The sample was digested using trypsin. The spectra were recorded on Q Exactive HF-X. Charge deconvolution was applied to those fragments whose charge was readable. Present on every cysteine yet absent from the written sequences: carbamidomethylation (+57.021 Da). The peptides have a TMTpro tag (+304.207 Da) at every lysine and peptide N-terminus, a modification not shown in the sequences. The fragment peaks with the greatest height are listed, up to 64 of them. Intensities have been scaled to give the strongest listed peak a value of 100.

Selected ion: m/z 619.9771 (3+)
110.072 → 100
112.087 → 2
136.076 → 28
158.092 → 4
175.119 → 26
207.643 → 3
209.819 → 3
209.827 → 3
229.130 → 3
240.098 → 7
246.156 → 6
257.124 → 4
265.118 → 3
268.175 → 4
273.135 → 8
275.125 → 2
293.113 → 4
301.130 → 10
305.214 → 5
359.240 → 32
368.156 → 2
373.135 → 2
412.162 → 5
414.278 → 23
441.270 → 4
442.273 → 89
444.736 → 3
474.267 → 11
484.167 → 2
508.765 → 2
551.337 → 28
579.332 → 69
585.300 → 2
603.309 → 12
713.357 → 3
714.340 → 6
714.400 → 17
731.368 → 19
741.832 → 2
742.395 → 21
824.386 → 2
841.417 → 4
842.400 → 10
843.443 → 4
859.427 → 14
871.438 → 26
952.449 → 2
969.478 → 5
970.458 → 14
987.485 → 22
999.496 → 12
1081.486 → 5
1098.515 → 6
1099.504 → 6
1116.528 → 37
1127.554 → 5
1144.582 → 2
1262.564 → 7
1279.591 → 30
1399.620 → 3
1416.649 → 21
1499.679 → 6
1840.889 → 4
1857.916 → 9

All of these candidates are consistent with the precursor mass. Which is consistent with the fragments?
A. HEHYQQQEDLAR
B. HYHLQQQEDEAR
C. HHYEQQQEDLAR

The answer is C. Number of matched b and y ions: 15 for A, 7 for B and 19 for C.

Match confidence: 0.99
Peak assignments: 110.072 (Imm-H), 442.273 (b_1), 579.332 (b_2), 1116.528 (y_9), 359.240 (y_3), 1279.591 (y_10), 551.337 (a_2), 136.076 (Imm-Y), 871.438 (b_4), 175.119 (y_1), 414.278 (a_1), 987.485 (y_8), 742.395 (b_3), 1416.649 (y_11), 731.368 (y_6), 714.400 (a_3), 970.458 (y_8-17), 859.427 (y_7), 999.496 (b_5), 603.309 (y_5), 474.267 (y_4), 842.400 (b_11^2), 301.130 (internal HY), 1857.916 (parent), 273.135 (internal HY-28), 1262.564 (y_10-17), 714.340 (y_6-17), 1099.504 (y_9-17), 1098.515 (y_9-18), 1499.679 (b_9), 246.156 (y_2), 305.214 (intact tag), 1127.554 (b_6), 969.478 (y_8-18), 841.417 (y_7-18), 158.092 (y_1-17), 843.443 (a_4), 257.124 (internal QQ), 293.113 (internal YE), 229.130 (y_2-17), 1399.620 (y_11-17), 265.118 (internal YE-28), 713.357 (y_6-18), 741.832 (b_9-17^2), 585.300 (y_5-18), 112.087 (Imm-R-17), 373.135 (internal QED)